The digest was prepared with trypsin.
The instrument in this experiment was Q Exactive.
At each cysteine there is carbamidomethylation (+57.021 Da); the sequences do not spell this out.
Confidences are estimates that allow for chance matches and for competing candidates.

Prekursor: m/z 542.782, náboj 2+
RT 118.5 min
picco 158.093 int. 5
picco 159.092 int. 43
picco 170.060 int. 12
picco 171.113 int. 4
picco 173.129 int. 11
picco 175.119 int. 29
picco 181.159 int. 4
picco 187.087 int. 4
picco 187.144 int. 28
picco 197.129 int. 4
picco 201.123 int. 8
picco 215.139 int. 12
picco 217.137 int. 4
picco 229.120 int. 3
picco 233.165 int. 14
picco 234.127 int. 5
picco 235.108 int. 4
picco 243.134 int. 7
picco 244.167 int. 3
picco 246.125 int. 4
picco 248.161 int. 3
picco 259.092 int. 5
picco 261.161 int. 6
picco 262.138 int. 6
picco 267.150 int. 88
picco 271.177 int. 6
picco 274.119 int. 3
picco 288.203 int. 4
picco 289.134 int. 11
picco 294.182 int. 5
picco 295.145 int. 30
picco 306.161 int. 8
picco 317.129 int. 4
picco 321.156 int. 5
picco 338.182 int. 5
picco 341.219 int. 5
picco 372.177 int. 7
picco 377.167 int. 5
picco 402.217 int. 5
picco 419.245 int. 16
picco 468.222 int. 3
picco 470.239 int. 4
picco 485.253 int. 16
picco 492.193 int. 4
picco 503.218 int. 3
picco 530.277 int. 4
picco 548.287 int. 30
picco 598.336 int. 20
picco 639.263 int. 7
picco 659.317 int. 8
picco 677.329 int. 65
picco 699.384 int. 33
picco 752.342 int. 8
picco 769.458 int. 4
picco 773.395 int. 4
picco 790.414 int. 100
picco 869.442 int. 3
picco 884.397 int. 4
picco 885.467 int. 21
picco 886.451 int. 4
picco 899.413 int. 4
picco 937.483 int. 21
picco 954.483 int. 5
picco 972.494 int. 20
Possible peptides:
1) FFIEEMLR (99%)
PTMs: none
Chemical formula: C51H77N11O13S
Calculated monoisotopic mass: 1083.5423 Da
Matched intensity: 56%
Order not fixed by the main ion series: none
Fragment assignments: 175.119: y1+, 288.203: y2+, 419.245: y3+, 548.287: y4+, 677.329: y5+, 790.414: y6+, 937.483: y7+, 295.145: b2+, 158.093: y1-NH3+, 271.177: y2-NH3+, 402.217: y3-NH3+, 530.277: y4-H2O+, 659.317: y5-H2O+, 267.150: a2+, 215.139: internal IE-CO, 233.165: internal FI-CO, 243.134: internal IE, 259.092: internal EE, 261.161: internal FI, 372.177: internal IEE, 503.218: internal IEEM